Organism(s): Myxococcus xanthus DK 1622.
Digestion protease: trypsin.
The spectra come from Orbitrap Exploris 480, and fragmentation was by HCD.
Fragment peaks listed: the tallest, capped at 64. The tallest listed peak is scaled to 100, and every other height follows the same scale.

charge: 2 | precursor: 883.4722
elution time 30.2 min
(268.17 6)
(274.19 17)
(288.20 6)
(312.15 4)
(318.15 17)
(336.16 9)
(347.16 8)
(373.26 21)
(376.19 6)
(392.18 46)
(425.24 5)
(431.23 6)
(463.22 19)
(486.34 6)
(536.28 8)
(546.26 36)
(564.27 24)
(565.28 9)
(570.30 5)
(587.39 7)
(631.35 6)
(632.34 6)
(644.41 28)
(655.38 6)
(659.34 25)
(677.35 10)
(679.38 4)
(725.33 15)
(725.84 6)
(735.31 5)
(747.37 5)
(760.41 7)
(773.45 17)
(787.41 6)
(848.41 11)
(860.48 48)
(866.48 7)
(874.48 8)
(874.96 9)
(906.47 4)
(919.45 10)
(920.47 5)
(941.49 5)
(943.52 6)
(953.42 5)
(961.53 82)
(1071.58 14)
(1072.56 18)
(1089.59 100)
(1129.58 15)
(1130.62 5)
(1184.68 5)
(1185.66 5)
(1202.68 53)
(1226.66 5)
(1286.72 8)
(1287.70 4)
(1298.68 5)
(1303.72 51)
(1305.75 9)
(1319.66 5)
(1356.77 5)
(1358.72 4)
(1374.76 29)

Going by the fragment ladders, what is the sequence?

The neutral mass of the precursor (m/z 883.4722, 2+) is 1764.930 Da.

y ladder, read from the C-terminal end, beginning with water plus a proton (19.018):
y2 274.19: +255.17 = perhaps R + V (order unknown)
y3 373.26: +99.07 = V
y4 486.34: +113.08 = L/I
y5 587.39: +101.05 = T
y6 644.41: +57.02 = G
y7 773.45: +129.04 = E
y8 860.48: +87.03 = S
y9 961.53: +101.05 = T
y10 1089.59: +128.06 = Q
y11 1202.68: +113.09 = L/I
y12 1303.72: +101.04 = T
y13 1374.76: +71.04 = A
What is left from the last y ion to MH+: 391.18 = unidentified residues

The b ions, taken from the N-terminus, build up from a proton (1.007):
b ion 392.18: +391.17 = unidentified residues
b ion 463.22: +71.04 = A
b ion 564.27: +101.05 = T
b ion 677.35: +113.08 = L/I
b ion 906.47: +229.12 = perhaps Q + T (order unknown)

Partial sequence: {391.17}ATLQTSEGTLV{255.17}. L stands for leucine or isoleucine, which have the same mass.

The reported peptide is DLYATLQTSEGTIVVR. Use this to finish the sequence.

- DLY: calculated 391.174, observed 391.17
- VR: calculated 255.170, observed 255.17
Calculated mass 1764.926 Da; observed 1764.930 Da.

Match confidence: 99%
Annotated peaks:
y2	274.19
int(YAT-H2O)	318.15
int(YAT)	336.16
y3	373.26
b3	392.18
b4	463.22
y4	486.34
b5-H2O	546.26
b5	564.27
y5	587.39
y6	644.41
b6-H2O	659.34
b6	677.35
y13-NH3++	679.38
y14-H2O++	760.41
y7	773.45
y8	860.48
precursor-NH3++	874.96
b8	906.47
y9-H2O	943.52
y9	961.53
y10-H2O	1071.58
y10-NH3	1072.56
y10	1089.59
y11-H2O	1184.68
y11-NH3	1185.66
y11	1202.68
y12	1303.72
y13	1374.76